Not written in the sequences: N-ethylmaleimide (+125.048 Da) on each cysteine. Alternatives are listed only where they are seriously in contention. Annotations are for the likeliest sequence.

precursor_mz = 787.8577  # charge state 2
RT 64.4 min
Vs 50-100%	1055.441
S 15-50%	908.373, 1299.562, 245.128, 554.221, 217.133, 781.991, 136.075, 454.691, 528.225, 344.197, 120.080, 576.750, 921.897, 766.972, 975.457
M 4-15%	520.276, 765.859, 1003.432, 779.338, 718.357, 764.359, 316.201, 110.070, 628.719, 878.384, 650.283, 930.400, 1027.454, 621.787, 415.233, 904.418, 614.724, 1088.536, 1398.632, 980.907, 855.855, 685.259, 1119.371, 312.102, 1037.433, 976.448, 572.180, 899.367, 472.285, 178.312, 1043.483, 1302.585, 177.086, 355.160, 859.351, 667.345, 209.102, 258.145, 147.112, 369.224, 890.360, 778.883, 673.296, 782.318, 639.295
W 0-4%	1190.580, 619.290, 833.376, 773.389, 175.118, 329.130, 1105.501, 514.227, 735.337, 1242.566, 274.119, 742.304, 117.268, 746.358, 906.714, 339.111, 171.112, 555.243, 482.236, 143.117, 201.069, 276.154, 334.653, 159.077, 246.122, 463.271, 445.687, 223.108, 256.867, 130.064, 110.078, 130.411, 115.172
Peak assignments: 177.086 -> y2; 276.154 -> y3; 520.276 -> y5; 667.345 -> y6; 209.102 -> b2; 554.221 -> b5; 779.338 -> b7; 908.373 -> b8; 454.691 -> b8++; 1055.441 -> b9; 528.225 -> b9++; 576.750 -> b10++; 1299.562 -> b11; 650.283 -> b11++; 1398.632 -> b12; 735.337 -> b13++; 159.077 -> y2-H2O; 258.145 -> y3-H2O; 890.360 -> b8-H2O; 445.687 -> b8-H2O++; 1037.433 -> b9-H2O; 143.117 -> internal VA-CO; 171.112 -> internal VA; 217.133 -> internal FP-CO; 245.128 -> internal FP; 344.197 -> internal PFV; 355.160 -> internal EPQ; 415.233 -> internal PFVA; 110.070 -> imm. H; 120.080 -> imm. F
Rank 1: HASEEPQEFPFVAS (99%)
Error: -2.6 ppm; Matched intensity: 53%; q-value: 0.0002; Measured neutral mass: 1573.701 Da; Order not shown by the fragments: H1-A2, S3-E5, P6-Q7

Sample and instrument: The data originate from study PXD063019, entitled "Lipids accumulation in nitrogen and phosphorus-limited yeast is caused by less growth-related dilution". The study's record names Yarrowia lipolytica and Rhodotorula toruloides. Cryomilled cells lysed in SDS, reduced, NEM-alkylated, methanol-chloroform precipitated, UPS2 spiked, LysC/trypsin digested, medium-pH reverse-phase fractionated into 24 fractions; label-free DDA on nLC-1200 with Orbitrap Fusion Lumos, 90-min gradient. Sample conditions: strain: IFO0880; material: cells; method: label-free data-dependent acquisition, Orbitrap Fusion Lumos. Proteins were subjected to digestion with trypsin. The method of fragmentation was HCD.